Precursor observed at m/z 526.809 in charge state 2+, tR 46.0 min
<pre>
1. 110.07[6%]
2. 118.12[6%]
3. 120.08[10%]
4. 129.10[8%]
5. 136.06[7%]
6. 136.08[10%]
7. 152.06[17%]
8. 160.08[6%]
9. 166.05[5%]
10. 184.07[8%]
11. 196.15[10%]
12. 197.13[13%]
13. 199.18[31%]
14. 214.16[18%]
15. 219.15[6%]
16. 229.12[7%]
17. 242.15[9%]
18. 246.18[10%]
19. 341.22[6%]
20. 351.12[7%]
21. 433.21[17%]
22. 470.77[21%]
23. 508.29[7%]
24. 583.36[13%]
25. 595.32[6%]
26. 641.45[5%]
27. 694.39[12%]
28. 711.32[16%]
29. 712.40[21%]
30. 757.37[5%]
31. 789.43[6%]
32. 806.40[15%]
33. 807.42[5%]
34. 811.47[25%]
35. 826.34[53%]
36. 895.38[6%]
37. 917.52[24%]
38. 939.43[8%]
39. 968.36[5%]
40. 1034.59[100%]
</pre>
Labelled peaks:
| m/z | ion |
|---|---|
| 110.07 | immonium H |
| 214.16 | a2 |
| 242.15 | b2 |
| 246.18 | y2 |
| 341.22 | b3 |
| 583.36 | y5 |
| 694.39 | y6-H2O |
| 712.40 | y6 |
| 789.43 | b7-H2O |
| 811.47 | y7 |
| 917.52 | b8-H2O |
ID: QLVESLHKV (confidence 99%)
Share of listed intensity explained: 26% | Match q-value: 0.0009 | Protein: Nucleoporin p54 (NUP54, Q7Z3B4) | Observed mass: 1051.603 Da | Residues whose order the peaks leave open: Q1-L2, S5-H7, K8-V9

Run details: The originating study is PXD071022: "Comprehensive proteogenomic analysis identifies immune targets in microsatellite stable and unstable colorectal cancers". Sample: Homo sapiens. Sample details: material: primary tumor tissue (rectum); clinical group: rectum adenocarcinoma; extract: HLA class I peptides (W6/32 immunoprecipitation). The workflow contained no protease digestion step. Spectra were acquired on Orbitrap Ascend.